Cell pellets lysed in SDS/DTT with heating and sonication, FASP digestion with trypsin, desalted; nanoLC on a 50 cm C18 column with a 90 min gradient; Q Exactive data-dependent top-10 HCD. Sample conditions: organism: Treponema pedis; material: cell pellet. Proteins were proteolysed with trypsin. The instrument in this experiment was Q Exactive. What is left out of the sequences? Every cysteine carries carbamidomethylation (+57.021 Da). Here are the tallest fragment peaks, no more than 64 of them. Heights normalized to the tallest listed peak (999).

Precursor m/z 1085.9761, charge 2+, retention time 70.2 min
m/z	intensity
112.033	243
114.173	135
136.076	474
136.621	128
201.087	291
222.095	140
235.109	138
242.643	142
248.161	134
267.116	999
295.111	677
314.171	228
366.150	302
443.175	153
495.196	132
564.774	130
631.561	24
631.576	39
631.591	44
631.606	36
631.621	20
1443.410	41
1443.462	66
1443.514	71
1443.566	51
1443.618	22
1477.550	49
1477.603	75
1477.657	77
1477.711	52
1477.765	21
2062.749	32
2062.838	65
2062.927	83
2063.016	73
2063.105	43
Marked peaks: y(2) +TK = 248.161; b(2) +MY = 295.111; b(3) +A = 366.150; b(4) +E = 495.196; a(2) = 267.116; int. AE = 201.087; int. YA = 235.109; int. AEL = 314.171; int. PETD = 443.175; Y immonium = 136.076
What it could be:
1. MYAELSPETDEFFTMMTK (uncertain, 60%)